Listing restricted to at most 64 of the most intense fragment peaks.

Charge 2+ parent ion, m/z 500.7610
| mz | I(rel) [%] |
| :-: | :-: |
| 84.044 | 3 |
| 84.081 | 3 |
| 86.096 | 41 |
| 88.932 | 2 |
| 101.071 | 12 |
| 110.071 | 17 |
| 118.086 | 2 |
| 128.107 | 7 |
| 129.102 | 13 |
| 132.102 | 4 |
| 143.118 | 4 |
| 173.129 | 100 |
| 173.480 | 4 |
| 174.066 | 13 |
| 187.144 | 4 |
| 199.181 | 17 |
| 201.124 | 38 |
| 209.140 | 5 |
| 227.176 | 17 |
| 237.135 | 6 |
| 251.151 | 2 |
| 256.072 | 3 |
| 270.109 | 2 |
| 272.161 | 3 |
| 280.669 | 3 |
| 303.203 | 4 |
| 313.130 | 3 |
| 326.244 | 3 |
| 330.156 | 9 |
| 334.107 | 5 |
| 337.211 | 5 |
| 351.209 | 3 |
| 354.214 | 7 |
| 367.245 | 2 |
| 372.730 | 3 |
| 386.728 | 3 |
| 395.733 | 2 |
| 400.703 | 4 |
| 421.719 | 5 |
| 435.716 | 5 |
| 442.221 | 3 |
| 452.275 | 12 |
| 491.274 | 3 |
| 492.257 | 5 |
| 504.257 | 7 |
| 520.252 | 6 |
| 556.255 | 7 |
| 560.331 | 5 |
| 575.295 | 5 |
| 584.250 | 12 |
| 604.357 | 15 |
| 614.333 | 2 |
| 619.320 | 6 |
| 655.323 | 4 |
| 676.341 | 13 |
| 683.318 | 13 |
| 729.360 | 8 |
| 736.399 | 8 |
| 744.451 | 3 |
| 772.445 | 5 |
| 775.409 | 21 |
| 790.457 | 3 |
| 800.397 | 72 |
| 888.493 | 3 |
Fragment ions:
m/z 118.09: y1+
m/z 354.21: y3+
m/z 614.33: y5+
m/z 729.36: y6+
m/z 800.40: y7+
m/z 400.70: y7++
m/z 201.12: b2+
m/z 272.16: b3+
m/z 442.22: b8++
m/z 736.40: y7-CH4SO+
m/z 173.13: a2+
m/z 209.14: internal-HV-CO
m/z 237.14: internal-HV
m/z 251.15: internal-LH
m/z 334.11: internal-ADM[+15.9949]
m/z 86.10: immonium L/I
m/z 110.07: immonium H
Sequence: TVADM[+15.9949]LHVV
ID confidence: near certain
PTMs: oxidation on M5
Elemental formula: C43H73N11O14S
Calculated mass: 999.5059 Da
Organism: Homo sapiens
Measured neutral mass: 999.507 Da
Order not fixed by the main ion series: T1-V2, M5-L6, H7-V8

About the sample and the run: The sample comes from Homo sapiens. Recorded for this sample: run type: fraction series; strain: SK-N-MC expressing HLA-A*02:01; material: cells; health: Ewing sarcoma; treatment: interferon gamma; dose: 100 IU/mL; time: 24 h; extract: HLA class I peptides (bb7.2 immunoprecipitation); fraction: 4. Measurement was carried out with no protease digestion. Recorded with HCD fragmentation (instrument: Orbitrap Fusion).